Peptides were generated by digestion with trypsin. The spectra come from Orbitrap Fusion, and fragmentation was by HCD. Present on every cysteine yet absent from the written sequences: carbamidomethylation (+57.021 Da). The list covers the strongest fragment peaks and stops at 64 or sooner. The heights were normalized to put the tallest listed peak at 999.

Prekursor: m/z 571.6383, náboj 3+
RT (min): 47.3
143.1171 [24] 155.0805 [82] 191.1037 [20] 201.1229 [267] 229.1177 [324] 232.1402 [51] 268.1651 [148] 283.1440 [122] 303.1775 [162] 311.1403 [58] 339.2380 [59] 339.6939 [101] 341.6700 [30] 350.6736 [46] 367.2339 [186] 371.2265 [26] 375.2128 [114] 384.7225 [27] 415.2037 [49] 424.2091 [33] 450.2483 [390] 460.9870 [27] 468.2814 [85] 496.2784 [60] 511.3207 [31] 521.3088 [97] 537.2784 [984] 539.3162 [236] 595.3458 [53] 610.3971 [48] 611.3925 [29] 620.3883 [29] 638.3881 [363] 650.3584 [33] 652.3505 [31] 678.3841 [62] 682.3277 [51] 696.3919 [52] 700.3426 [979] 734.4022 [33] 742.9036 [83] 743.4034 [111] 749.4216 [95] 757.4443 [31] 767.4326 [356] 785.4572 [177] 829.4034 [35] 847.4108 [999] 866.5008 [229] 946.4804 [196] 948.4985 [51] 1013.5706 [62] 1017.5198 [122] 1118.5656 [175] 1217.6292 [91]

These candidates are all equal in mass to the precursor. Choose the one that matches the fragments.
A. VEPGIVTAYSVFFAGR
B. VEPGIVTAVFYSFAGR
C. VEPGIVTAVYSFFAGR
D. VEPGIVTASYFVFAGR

Candidate B. b and y ions with a match: 13 for A, 20 for B, 16 for C and 13 for D.

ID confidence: 0.99
Interpreted peaks:
ion	m/z
y2 +GR	232.1402
y3 +A	303.1775
y4 +F	450.2483
y5 +S	537.2784
y6 +Y	700.3426
y6(2+)	350.6736
y7 +F	847.4108
y7(2+)	424.2091
y8 +V	946.4804
y9 +A	1017.5198
y10 +T	1118.5656
y11 +V	1217.6292
y14(2+) +PGI	742.9036
b2 +VE	229.1177
b5 +PGI	496.2784
b6 +V	595.3458
b7 +T	696.3919
b8 +A	767.4326
b9 +V	866.5008
b10 +F	1013.5706
y6-H2O	682.3277
y6-H2O(2+)	341.6700
y7-H2O	829.4034
y7-H2O(2+)	415.2037
b7-H2O	678.3841
b8-H2O	749.4216
a2	201.1229
a5	468.2814
internal PG	155.0805
internal PGI	268.1651
internal FY-CO	283.1440
internal FY	311.1403
internal PGIV	367.2339
internal GIVT	371.2265
internal PGIVTA	539.3162
y14(2+)+i	743.4034